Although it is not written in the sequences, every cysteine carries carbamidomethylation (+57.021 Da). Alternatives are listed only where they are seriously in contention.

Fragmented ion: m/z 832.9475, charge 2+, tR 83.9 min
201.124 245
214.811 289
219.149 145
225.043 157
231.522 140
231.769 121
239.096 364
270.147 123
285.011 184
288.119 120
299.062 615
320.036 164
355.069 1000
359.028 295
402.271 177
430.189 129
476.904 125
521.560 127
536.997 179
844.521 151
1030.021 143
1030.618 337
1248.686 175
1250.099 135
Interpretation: SLSEAM[Oxidation]SVEK[Lactyl]IAAIK - 40%; else another sequence or form - 60%
Precursor neutral mass: 1663.880 Da
Ion assignments: 201.12 (b2), 270.15 (b3-H2O), 288.12 (internal SEA), 402.27 (y4), 844.52 (y7), 1030.62 (y9), 1248.69 (y11)

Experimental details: Sampled organism(s): Homo sapiens. Recorded for this sample: strain: HepG2; material: cells; health: hepatoblastoma; genotype: wild type; extract: lysine lactylation peptide enrichment (pan anti-Kla). The peptides result from digestion with trypsin. Fragmentation: HCD; instrument: Q Exactive HF.